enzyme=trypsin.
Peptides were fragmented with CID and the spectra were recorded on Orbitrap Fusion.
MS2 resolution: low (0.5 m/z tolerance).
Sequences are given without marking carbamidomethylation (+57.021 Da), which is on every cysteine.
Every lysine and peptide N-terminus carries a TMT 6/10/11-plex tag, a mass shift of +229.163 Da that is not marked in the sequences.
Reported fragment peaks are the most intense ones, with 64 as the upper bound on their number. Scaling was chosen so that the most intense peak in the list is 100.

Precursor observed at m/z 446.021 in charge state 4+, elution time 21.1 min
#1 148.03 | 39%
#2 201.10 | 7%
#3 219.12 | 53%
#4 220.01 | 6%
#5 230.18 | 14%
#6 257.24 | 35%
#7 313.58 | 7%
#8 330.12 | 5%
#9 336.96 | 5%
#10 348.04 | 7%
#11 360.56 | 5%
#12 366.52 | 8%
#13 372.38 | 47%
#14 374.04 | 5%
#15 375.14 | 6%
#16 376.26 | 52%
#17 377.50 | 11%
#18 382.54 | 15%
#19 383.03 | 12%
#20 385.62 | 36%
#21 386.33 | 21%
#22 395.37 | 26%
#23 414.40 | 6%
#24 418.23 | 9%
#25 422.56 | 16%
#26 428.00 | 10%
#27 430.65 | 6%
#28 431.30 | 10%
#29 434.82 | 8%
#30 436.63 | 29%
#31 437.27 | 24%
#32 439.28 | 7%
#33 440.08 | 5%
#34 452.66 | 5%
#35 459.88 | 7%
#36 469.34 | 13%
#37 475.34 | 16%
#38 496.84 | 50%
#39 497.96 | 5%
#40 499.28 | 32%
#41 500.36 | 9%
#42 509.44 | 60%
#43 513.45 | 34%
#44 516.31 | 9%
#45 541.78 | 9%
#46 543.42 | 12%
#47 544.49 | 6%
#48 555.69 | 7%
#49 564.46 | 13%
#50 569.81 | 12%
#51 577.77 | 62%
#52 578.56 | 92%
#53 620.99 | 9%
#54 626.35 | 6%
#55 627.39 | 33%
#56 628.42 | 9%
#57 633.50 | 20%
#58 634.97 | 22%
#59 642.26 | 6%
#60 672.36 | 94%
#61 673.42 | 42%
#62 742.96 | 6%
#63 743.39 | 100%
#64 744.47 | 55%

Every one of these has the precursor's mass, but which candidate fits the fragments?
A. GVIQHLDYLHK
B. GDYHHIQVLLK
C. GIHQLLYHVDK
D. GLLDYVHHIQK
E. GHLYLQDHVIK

Answer: A
Matched b and y ions per candidate: 21 for A, 5 for B, 4 for C, 9 for D and 5 for E.

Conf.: 0.99
Marked peaks: b8 2+ = 578.56; y7 2+ = 577.77; y6 2+ = 509.44; y1 = 376.26; b7 2+ = 496.84; y7 3+ = 385.62; y2 2+ = 257.24; y2 = 513.45; b4 = 627.39; b3 or y10 3+ = 499.28; y4 2+ = 395.37; b9 2+ = 634.97; b2 = 386.33; b5 2+ = 383.03; b4 isotope = 628.42; b6 2+ = 439.28; y5 2+ = 452.66